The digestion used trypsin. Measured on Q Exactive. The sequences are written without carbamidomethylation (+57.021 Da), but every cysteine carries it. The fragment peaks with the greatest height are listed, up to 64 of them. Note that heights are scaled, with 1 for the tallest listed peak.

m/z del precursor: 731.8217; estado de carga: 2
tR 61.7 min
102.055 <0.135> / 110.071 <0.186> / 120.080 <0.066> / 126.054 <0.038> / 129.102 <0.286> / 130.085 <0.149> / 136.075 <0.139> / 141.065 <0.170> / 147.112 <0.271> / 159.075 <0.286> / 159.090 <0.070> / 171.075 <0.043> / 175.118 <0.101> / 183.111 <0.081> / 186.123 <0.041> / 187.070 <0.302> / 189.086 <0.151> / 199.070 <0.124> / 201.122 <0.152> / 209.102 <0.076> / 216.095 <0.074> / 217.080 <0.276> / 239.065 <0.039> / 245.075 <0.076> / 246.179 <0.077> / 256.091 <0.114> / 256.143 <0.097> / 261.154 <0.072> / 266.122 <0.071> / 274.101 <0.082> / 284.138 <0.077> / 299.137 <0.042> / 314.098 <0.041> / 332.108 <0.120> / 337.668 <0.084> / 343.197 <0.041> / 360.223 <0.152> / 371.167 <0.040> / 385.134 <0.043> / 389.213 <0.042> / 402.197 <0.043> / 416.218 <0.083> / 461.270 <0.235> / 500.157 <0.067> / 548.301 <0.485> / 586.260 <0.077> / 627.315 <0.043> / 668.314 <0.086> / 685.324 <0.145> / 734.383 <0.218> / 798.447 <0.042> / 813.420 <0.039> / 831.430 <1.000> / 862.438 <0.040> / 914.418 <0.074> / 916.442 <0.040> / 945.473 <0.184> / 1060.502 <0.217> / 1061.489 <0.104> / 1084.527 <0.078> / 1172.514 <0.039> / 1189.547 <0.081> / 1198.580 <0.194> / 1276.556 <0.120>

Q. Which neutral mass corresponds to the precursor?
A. 1461.629 Da, from (m/z − 1.00728) × 2.

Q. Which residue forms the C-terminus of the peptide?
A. K, that is, lysine.

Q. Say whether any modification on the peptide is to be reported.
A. No modifications to list.

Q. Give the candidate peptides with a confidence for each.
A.
1. GESEDNPWSTNVK (prob. 0.99)

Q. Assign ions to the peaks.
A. 102.06 is imm E, 129.10 is y1-H2O, 130.09 is y1-NH3, 147.11 is y1, 159.08 is a2, 159.09 is imm W, 171.08 is internal-ST-H2O, 187.07 is b2, 189.09 is internal-ST, 199.07 is internal-ES-H2O, 216.10 is internal-TN, 217.08 is internal-ES, 245.08 is internal-ED, 246.18 is y2, 256.09 is b3-H2O, 256.14 is internal-PW-CO, 274.10 is b3, 284.14 is internal-PW, 314.10 is internal-SED-H2O, 332.11 is internal-SED, 343.20 is y3-NH3, 360.22 is y3, 371.17 is internal-PWS, 385.13 is b4-H2O, 402.20 is internal-STNV, 416.22 is y7^2, 461.27 is y4, 500.16 is b5-H2O, 548.30 is y5, 586.26 is internal-PWSTN, 685.32 is internal-PWSTNV, 734.38 is y6, 813.42 is y7-H2O, 831.43 is y7, 945.47 is y8, 1060.50 is y9, 1172.51 is y10-NH3, 1189.55 is y10, 1276.56 is y11

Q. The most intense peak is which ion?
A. The peak at m/z 831.430 is assigned to y7, which represents the last 7 residues (PWSTNVK), charge 1+.